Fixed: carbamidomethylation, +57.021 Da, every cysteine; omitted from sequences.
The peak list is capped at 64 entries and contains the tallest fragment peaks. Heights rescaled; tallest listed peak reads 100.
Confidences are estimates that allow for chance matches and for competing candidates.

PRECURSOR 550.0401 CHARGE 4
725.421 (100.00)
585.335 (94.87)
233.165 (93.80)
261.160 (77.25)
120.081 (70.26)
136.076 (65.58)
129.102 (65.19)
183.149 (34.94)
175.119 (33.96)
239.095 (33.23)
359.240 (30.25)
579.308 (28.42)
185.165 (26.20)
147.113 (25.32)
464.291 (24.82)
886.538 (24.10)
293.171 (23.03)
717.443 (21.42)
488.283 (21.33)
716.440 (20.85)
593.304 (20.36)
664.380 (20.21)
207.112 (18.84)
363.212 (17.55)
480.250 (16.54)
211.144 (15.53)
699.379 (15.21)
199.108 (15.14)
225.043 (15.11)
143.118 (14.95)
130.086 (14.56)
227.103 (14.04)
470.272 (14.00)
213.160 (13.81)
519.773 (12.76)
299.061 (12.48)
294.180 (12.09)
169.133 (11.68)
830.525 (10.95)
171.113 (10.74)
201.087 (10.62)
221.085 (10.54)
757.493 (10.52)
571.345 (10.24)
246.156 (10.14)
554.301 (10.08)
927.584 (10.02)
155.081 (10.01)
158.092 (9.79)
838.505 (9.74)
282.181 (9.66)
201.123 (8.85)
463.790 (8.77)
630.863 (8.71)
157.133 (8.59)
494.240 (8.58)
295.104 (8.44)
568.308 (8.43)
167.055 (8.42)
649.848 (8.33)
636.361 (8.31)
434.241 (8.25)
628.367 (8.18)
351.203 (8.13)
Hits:
1. KVDAIHPGYGFLAENPELAR - 99%
Modified residues: none | Chemical formula: C100H153N27O29 | Precursor error: -0.7 ppm | Intensity explained: 34% | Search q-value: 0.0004 | Order not shown by the fragments: K1-H6, P7-G10, A13-E14
Matched peaks:
- 120.081: imm. F
- 136.076: imm. Y
- 158.092: y1-17
- 175.119: y1
- 199.108: b4-17^2
- 211.144: b2-17
- 246.156: y2
- 293.171: y5^2
- 359.240: y3
- 470.272: y4-18
- 488.283: y4
- 519.773: b10^2
- 568.308: y5-17
- 585.335: y5
- 593.304: b11^2
- 649.848: b12^2
- 664.380: b6
- 699.379: y6

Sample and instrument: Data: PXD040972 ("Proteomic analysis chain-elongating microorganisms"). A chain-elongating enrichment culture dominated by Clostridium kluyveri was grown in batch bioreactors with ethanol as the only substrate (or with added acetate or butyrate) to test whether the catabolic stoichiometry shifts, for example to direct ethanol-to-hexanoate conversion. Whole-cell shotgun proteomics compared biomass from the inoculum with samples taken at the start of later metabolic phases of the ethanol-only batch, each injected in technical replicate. The sample: organism: Clostridium kluyveri-dominated enrichment culture; material: cell pellet; medium: mineral medium. Protein digestion was performed with trypsin. Fragment spectra were generated by HCD and measured on Q Exactive.